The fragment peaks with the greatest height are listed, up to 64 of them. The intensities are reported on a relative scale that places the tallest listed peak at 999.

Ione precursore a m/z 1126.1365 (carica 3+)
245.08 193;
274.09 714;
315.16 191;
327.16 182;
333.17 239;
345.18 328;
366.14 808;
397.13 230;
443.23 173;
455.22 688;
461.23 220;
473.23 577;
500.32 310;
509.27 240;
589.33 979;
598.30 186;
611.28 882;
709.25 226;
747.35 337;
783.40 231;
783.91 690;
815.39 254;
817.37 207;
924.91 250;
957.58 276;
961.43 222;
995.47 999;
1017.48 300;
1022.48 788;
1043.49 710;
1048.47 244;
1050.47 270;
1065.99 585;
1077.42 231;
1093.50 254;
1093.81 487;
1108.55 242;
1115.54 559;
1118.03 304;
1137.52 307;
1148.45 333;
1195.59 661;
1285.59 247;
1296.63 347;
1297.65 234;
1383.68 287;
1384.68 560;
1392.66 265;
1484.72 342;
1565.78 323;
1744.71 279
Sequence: SEKQS(ph)S(ph)PDQVSPVSEM(ox)TSTSLYQDKQEGK
How sure: probable, 85%
Competing matches: none
Elemental formula: C132H216N36O61P2S | Calculated mass: 3375.4103 Da | Matched intensity: 49% | Bonds covered: 15 of 28 | Precursor neutral mass: 3375.388 Da | Residues whose order the peaks leave open: S1-K3, P7-Q9, P12-M16, Y22-D24, E27-K29
Annotated peaks: y3 (333.17), y4 (461.23), y5 (589.33), y8 (995.47), y9 (1108.55), y10 (1195.59), y10^2 (598.30), y11 (1296.63), y12 (1383.68), y13 (1484.72), y18^2 (1022.48), y19^2 (1065.99), y20^2 (1115.54), y23^2 (1285.59), b3 (345.18), b4 (473.23), y3-H2O (315.16), y4-H2O (443.23), y7-NH3 (815.39), b3-H2O (327.16), b4-H2O (455.22), b6-H3PO4 (709.25), b10-H3PO4 (1148.45), precursor-H3PO4^3 (1093.50)

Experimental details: Species listed for the study: Macaca mulatta and Rattus norvegicus. Recorded for this sample: material: dorsolateral prefrontal cortex; time: 19.5 years of age; age group: aged, low tau phosphorylation; extract: heat-stable fraction, TiO2 phosphopeptide enrichment. Peptides were generated by digestion with trypsin. The experiment used Q Exactive as its mass spectrometer.